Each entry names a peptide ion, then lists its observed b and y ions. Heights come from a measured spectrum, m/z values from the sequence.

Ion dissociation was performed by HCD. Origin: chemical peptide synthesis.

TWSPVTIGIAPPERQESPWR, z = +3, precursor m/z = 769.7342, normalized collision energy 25
BEGIN PEAKS
288.134[44] [b2]
375.166[14] [b3]
545.283[1] [y4]
571.287[2] [b5]
641.320[15] [y10++]
676.839[9] [y11++]
733.381[6] [y12++]
761.892[40] [y13++]
785.419[2] [b7]
818.434[11] [y14++]
868.958[23] [y15++]
918.492[4] [y16++]
967.018[73] [y17++]
1010.534[100] [y18++]
END PEAKS

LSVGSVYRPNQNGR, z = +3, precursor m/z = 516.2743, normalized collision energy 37
BEGIN PEAKS
175.119[5] [y1]
201.123[13] [b2]
232.140[4] [y2]
343.172[1] [y6++]
346.183[2] [y3]
421.223[2] [y7++]
474.242[1] [y4]
502.755[9] [y8++]
552.289[9] [y9++]
588.285[2] [y5]
595.805[19] [y10++]
624.316[100] [y11++]
673.850[62] [y12++]
685.338[30] [y6]
717.366[70] [y13++]
END PEAKS

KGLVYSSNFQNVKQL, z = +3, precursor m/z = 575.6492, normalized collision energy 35
BEGIN PEAKS
132.102[69] [y1]
186.124[36] [b2]
260.160[33] [y2]
299.208[23] [b3]
324.689[3] [b6++]
388.255[77] [y3]
398.276[97] [b4]
487.324[18] [y4]
498.761[13] [b9++]
561.340[69] [b5]
601.367[38] [y5]
619.812[5] [b11++]
648.372[33] [b6]
669.346[3] [b12++]
729.425[15] [y6]
735.404[31] [b7]
797.423[10] [b14++]
849.446[100] [b8]
876.494[5] [y7]
996.515[28] [b9]
1238.616[8] [b11]
1337.685[3] [b12]
END PEAKS

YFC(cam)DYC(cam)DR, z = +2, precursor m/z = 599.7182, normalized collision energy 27
BEGIN PEAKS
175.119[6] [y1]
290.146[3] [y2]
311.139[18] [b2]
444.652[16] [y6++]
450.177[8] [y3]
471.170[5] [b3]
518.187[14] [y7++]
586.197[2] [b4]
613.240[20] [y4]
728.267[31] [y5]
888.297[100] [y6]
1035.366[15] [y7]
END PEAKS

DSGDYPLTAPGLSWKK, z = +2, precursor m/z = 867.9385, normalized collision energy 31
BEGIN PEAKS
147.113[5] [y1]
203.066[22] [b2]
260.088[14] [b3]
275.208[8] [y2]
375.115[61] [b4]
461.287[8] [y3]
494.285[1] [y9++]
538.178[15] [b5]
548.319[14] [y4]
550.827[1] [y10++]
599.353[26] [y11++]
635.231[4] [b6]
661.403[3] [y5]
680.885[11] [y12++]
718.425[4] [y6]
748.315[2] [b7]
810.425[1] [y15++]
815.477[90] [y7]
849.362[3] [b8]
886.515[34] [y8]
920.400[3] [b9]
987.562[37] [y9]
1100.646[17] [y10]
1197.699[100] [y11]
1360.762[5] [y12]
END PEAKS